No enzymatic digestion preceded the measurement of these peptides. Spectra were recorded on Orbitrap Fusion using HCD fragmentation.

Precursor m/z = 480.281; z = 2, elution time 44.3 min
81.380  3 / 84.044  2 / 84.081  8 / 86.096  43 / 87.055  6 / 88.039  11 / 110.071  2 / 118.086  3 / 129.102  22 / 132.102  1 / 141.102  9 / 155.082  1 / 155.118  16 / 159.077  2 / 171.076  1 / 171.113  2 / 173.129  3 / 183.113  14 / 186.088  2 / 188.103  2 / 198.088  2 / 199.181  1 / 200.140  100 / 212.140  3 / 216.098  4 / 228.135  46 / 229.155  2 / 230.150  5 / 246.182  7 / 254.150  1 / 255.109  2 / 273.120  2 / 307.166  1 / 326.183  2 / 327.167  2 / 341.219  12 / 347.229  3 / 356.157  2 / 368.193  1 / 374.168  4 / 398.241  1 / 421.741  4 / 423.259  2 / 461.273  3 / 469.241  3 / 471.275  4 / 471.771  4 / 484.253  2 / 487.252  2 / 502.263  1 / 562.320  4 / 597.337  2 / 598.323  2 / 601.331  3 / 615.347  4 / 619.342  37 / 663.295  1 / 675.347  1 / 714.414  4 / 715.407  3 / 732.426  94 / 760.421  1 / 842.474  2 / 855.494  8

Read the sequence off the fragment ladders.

Since the precursor at m/z 480.281 has charge 2+, its neutral mass is 958.547 Da.

y ions read from the C-terminal end; the starting point is water plus a proton (19.018):
y1 118.086: +99.068 = V
y2 246.182: +128.096 = K
y3 347.229: +101.047 = T
y4 461.273: +114.044 = N
y5 562.320: +101.047 = T
y6 619.342: +57.022 = G
y7 732.426: +113.084 = L/I
Taking the last y ion from MH+ leaves 227.13 = a gap that could be A + R, or L/I + N, or Q + V

b series | from N-terminus | start H+ (1.007):
b2 228.135: +227.128 = a gap that could be A + R, or L/I + N, or Q + V
b3 341.219: +113.084 = L/I
b4 398.241: +57.022 = G
b ion 842.474: +444.233 = a gap, left open
Delta (MH+ - H2O - last b): 99.07 = V

So far the sequence reads (227.128 Da)LGTNTKV, with masses in place of the unread parts. I and L are not distinguished.

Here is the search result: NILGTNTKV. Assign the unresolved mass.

227.128: NI, 227.127 by calculation
Its calculated mass is 958.545 Da, and the precursor gives 958.547.

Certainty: near certain, 99%
Annotated peaks:
118.086 → y1+ +V
246.182 → y2+ +K
347.229 → y3+ +T
461.273 → y4+ +N
562.320 → y5+ +T
619.342 → y6+ +G
732.426 → y7+ +L
423.259 → y8++ +I
228.135 → b2+ +NI
341.219 → b3+ +L
398.241 → b4+ +G
842.474 → b8+
421.741 → b8++
229.155 → y2-NH3+
601.331 → y6-H2O+
714.414 → y7-H2O+
87.055 → a1+
200.140 → a2+
471.275 → prec-H2O++
471.771 → prec-NH3++
159.077 → int(GT)
171.113 → int(LG)
188.103 → int(TN-CO)
198.088 → int(TN-H2O)
212.140 → int(TK-H2O)
216.098 → int(TN)
230.150 → int(TK)
255.109 → int(GTN-H2O)
273.120 → int(GTN)
374.168 → int(GTNT)
84.081 → K-NH3 immonium
86.096 → L/I immonium